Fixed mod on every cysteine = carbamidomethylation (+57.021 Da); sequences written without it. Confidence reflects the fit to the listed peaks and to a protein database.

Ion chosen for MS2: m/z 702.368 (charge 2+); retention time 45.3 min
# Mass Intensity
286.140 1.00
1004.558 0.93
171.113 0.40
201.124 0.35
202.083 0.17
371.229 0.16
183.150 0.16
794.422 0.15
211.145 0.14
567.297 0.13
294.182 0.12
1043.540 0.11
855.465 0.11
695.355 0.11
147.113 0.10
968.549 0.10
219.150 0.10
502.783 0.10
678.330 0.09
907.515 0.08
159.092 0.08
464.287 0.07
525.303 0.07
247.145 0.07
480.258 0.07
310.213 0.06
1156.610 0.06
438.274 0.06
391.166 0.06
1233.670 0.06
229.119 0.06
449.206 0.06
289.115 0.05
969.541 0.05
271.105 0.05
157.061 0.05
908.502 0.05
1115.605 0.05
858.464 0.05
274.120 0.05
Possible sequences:
#1 SNSFLDYLGIFK: 90%
PTMs: none; Molecular formula: C67H98N14O19; Theoretical neutral mass: 1402.7133 Da; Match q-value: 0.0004; Neutral mass: 1402.721 Da
Fragment annotation:
147.113  y1
202.083  b2
271.105  b3-H2O
289.115  b3
294.182  y2
464.287  y4
855.465  y7
968.549  y8
Probable co-eluting peptide: GIDIPLVQSWFK, 2+, precursor 701.89. Ions: b2 171.113, b3 286.140, y4 567.297, y5 695.355, y6 794.422, y8 1004.558

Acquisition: Experimental condition: organism: Plasmodium falciparum; strain: NF54; extract: streptavidin pull-down of biotinylated proteins; method: nanoLC-MS/MS Orbitrap Exploris 480 DDA positive mode. Proteolytic enzyme: trypsin. The peptide ions were fragmented by HCD.